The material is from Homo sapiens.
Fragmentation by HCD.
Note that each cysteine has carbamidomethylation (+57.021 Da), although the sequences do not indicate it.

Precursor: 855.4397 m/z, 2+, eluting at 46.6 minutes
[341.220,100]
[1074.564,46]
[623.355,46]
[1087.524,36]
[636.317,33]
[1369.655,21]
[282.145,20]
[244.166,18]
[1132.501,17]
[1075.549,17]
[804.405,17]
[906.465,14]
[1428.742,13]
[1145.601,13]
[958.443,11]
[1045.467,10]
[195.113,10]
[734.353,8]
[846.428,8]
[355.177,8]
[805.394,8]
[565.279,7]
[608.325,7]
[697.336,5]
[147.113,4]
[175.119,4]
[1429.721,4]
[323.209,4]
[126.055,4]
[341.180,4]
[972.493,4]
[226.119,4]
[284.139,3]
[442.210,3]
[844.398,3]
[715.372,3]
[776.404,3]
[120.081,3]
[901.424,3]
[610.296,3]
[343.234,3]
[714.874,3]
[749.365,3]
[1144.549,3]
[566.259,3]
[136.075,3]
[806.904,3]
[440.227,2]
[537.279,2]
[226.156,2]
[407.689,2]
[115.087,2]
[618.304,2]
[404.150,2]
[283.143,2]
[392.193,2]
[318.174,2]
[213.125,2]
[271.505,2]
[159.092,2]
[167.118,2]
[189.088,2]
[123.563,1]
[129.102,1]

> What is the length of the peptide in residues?
It contains 17 residues.

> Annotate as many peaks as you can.
147.113: y(1) +K, 244.166: y(2) +P, 341.220: y(3) +P, 623.355: y(6) +GPQ, 906.465: y(9) +PAD, 1074.564: y(11) +PA, 1145.601: y(12) +A, 1428.742: y(14) +PW, 714.874: y(14)(2+), 806.904: y(16)(2+) +PS, 195.113: b(2) +PP, 282.145: b(3) +S, 565.279: b(5) +PW, 636.317: b(6) +A, 804.405: b(8) +PA, 972.493: b(10) +PA, 1087.524: b(11) +D, 1144.549: b(12) +G, 1369.655: b(14) +PQ, 129.102: y(1)-18, 226.156: y(2)-18, 323.209: y(3)-18, 618.304: b(6)-18, 167.118: a(2), 537.279: a(5), 608.325: a(6), 846.428: precursor-18(2+), 226.119: internal-PQ, 283.143: internal-GPQ, 284.139: internal-PW, 355.177: internal-PWA, 442.210: internal-SPWA, 566.259: internal-PADGPQ, 159.092: immonium W, 715.372: y(14)(2+) iso1

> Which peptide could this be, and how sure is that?
PPSPWAPAPADGPQPPK
Confidence: 99%
Runners-up: none found